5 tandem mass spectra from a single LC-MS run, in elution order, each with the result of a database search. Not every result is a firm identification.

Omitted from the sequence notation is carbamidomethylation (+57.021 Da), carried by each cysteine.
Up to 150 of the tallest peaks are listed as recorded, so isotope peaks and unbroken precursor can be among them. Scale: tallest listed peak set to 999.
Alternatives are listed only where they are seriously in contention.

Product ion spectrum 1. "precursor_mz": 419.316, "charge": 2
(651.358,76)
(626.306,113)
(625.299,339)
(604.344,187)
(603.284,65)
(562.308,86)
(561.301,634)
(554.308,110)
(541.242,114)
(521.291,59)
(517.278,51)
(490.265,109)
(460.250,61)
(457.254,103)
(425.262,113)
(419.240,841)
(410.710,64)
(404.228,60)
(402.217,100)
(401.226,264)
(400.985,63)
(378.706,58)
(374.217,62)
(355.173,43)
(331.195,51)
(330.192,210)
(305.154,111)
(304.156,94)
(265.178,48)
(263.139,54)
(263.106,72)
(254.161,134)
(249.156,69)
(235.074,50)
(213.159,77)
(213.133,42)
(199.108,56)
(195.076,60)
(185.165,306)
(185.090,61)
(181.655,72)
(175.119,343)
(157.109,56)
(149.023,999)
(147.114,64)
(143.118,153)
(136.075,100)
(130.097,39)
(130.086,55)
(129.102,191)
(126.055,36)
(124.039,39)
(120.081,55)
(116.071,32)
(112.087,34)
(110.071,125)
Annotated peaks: nothing assigned
Putative peptide: no reliable match
Observed mass: 836.617 Da

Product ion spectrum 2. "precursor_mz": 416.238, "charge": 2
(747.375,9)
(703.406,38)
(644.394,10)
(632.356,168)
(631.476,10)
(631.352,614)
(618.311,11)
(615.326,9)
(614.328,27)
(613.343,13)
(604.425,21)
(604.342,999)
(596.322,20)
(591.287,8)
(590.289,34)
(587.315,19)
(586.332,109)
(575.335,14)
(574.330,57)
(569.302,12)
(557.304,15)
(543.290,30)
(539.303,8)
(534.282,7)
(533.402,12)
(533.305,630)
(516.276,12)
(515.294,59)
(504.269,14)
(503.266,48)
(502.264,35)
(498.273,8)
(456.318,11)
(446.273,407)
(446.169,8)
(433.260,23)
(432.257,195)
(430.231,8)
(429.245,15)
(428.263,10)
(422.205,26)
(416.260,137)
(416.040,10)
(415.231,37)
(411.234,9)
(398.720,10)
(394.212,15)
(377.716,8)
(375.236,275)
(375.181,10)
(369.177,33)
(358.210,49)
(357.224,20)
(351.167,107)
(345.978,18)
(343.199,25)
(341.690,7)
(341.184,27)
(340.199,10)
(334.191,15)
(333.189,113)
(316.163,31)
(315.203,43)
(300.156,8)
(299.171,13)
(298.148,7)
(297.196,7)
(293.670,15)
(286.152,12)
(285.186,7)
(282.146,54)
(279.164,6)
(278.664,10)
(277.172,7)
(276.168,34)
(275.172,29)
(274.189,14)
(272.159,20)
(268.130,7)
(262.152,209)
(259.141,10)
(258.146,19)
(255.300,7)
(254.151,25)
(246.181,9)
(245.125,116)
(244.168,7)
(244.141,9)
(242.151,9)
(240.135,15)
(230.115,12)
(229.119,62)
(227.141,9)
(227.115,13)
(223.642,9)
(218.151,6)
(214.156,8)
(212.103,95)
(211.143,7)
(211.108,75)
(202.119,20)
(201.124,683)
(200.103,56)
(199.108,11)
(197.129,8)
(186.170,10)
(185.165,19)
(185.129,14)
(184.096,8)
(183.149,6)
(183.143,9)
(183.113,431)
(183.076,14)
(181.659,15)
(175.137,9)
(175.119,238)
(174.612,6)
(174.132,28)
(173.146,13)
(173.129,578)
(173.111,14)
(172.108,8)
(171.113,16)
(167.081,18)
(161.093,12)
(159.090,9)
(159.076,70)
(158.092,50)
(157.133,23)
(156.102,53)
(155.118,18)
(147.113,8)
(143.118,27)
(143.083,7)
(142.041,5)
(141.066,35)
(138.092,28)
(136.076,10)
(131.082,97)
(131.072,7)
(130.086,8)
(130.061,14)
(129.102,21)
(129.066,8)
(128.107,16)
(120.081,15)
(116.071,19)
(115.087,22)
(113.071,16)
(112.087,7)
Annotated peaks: 112.087 = Imm-R-NH3, 157.133 = a2, 158.092 = y1-NH3, 175.119 = y1, 185.129 = b2, 223.642 = y4^2, 244.141 = y2-H2O, 245.125 = y2-NH3, 254.151 = SAI-H2O internal, 262.152 = y2, 272.159 = SAI internal, 282.146 = b3-NH3, 299.171 = b3, 357.224 = y3-H2O, 358.210 = y3-NH3, 369.177 = b4-NH3, 375.236 = y3, 428.263 = y4-H2O, 429.245 = y4-NH3, 446.273 = y4, 515.294 = y5-H2O, 516.276 = y5-NH3, 533.305 = y5
Putative peptide: IANSAISR
Estimated confidence: 95%
Elemental formula: C34H62N12O12
Organism: Mycobacterium tuberculosis
Observed mass: 830.461 Da

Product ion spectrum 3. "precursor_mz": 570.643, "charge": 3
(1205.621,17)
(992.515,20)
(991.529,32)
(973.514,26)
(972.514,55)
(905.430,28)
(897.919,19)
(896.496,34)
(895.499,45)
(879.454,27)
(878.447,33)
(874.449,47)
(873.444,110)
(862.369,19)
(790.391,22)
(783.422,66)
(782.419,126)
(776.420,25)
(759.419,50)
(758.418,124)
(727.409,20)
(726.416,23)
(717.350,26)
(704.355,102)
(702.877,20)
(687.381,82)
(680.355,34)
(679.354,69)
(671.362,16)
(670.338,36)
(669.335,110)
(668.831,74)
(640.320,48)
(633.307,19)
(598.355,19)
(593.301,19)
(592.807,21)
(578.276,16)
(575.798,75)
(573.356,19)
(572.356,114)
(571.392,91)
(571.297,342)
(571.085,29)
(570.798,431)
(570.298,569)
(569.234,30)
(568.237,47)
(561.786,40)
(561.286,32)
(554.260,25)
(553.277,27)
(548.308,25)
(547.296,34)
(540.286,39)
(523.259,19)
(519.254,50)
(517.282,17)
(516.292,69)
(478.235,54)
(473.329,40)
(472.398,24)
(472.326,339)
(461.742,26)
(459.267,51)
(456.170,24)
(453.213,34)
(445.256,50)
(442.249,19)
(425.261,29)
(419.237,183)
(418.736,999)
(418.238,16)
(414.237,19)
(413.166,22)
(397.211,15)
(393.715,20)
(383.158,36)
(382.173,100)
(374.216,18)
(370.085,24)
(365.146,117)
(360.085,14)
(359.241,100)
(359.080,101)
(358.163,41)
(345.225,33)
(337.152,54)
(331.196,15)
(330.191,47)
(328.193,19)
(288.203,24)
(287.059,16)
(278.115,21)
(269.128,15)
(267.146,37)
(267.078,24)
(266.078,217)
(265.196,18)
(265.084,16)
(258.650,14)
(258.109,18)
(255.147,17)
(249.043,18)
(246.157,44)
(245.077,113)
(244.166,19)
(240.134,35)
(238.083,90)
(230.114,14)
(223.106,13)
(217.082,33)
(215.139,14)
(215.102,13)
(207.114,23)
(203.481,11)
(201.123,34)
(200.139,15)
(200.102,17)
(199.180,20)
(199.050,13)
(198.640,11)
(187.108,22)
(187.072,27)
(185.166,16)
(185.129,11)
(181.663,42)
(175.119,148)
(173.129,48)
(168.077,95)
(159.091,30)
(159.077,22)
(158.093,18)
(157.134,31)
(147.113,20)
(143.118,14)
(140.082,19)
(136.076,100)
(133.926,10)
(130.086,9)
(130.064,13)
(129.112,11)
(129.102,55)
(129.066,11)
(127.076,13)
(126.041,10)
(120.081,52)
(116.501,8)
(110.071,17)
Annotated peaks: nothing assigned
Putative peptide: unidentified
Observed mass: 1708.907 Da
Part of the spectrum fits: DEIIEDLHR (2+, m/z 570.29): 175.119 = y1, 245.077 = b2, 358.163 = b3, 425.261 = y3, 540.286 = y4, 669.335 = y5, 782.419 = y6, 895.499 = y7

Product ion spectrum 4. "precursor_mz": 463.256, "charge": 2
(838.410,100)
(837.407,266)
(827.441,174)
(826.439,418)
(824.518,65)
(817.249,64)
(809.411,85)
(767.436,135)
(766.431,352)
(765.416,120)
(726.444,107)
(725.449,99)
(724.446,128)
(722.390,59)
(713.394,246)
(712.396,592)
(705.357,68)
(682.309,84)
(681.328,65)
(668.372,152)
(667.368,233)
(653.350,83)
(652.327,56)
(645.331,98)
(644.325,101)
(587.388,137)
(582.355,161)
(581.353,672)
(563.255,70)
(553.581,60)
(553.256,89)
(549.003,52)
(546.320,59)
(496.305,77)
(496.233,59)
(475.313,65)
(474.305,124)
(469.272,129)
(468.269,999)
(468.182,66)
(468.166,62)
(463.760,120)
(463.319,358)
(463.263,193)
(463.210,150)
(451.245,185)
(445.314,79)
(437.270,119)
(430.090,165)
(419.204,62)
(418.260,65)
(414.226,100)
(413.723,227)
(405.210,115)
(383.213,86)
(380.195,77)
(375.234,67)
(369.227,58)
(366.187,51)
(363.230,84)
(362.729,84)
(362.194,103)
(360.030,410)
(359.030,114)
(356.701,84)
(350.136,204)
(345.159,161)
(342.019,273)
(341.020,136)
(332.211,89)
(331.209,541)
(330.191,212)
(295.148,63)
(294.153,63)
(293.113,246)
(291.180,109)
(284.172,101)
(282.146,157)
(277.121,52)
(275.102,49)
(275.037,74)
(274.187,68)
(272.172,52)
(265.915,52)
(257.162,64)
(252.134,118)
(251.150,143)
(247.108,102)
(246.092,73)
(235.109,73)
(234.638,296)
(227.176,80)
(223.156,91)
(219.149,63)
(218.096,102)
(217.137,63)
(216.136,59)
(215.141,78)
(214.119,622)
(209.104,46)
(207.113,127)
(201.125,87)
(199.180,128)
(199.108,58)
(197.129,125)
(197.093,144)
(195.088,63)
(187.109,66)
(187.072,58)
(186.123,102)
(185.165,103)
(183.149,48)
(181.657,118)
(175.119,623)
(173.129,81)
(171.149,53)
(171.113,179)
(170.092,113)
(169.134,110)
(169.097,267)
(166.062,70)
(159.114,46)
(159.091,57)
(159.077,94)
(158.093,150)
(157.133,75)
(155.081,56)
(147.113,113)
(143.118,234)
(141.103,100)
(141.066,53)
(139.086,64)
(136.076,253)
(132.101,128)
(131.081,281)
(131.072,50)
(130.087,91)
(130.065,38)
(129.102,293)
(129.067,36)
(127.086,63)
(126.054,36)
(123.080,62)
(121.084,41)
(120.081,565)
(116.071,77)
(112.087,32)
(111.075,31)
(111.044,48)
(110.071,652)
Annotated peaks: nothing assigned
Putative peptide: unassigned
Observed mass: 924.497 Da

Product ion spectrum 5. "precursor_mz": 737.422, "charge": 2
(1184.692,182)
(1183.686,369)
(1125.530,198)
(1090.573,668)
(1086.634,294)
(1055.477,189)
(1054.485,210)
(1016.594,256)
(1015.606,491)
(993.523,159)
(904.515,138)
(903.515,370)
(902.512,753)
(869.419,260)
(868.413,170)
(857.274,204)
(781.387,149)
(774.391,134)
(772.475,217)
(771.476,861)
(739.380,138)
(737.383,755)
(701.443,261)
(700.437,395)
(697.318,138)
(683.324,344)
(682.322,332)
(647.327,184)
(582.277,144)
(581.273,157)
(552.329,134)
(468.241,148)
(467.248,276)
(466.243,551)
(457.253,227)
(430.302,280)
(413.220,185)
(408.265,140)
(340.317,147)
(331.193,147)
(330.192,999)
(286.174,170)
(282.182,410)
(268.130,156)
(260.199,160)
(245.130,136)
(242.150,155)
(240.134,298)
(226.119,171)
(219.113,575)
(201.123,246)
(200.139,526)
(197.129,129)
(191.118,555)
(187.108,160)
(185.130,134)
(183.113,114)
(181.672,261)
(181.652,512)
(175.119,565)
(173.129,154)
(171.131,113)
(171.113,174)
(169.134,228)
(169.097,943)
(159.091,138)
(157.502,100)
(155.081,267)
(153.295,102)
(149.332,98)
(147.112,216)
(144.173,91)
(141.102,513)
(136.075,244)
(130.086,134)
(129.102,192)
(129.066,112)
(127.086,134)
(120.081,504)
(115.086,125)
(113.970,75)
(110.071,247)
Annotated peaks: nothing assigned
Putative peptide: unidentified
Observed mass: 1472.829 Da

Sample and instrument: Sampled organism(s): Mycobacterium tuberculosis H37Rv. Protein digestion was performed with trypsin. Spectra were acquired on Orbitrap Eclipse.